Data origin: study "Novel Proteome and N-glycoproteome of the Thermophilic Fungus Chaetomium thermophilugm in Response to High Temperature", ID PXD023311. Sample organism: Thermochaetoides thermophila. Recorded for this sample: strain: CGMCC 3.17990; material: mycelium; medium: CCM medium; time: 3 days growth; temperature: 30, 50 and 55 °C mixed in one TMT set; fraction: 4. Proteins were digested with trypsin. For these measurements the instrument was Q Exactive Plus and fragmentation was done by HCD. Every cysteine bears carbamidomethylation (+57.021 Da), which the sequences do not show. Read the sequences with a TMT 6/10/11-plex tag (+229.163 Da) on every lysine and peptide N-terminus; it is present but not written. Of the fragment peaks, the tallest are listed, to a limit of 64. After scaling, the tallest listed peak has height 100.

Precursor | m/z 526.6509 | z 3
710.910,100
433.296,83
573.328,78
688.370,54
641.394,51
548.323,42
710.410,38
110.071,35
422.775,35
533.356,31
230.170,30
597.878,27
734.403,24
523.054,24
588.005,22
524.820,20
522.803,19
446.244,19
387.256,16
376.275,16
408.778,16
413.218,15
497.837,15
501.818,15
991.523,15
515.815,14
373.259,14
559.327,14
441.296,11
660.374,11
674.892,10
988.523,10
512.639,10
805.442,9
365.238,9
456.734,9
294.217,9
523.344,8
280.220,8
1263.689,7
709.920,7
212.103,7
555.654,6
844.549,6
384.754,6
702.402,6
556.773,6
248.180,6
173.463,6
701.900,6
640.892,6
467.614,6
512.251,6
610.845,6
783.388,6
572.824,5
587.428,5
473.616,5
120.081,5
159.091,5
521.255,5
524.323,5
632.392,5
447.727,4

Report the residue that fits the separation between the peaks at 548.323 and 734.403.
With a residue mass of 186.079, tryptophan (W) matches the gap of 186.080.

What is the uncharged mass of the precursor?
1576.931 Da, calculated as (m/z − 1.00728) × 3.

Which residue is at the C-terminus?
K = lysine.

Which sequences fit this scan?
KWAWN[Deamidated]GK
Estimated confidence: secure, 99%
Runners-up: nothing close

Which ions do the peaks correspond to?
W immonium 159.091, tag ion 230.170, b1++ 294.217, y1 376.275, b2++ 387.256, b3++ 422.775, y2 433.296, b4++ 515.815, y3 548.323, b5++ 573.328, b1 587.428, y4 734.403, y5 805.442, b3 844.549, y6 991.523

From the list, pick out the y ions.
y1, y2, y3, y4, y5 and y6.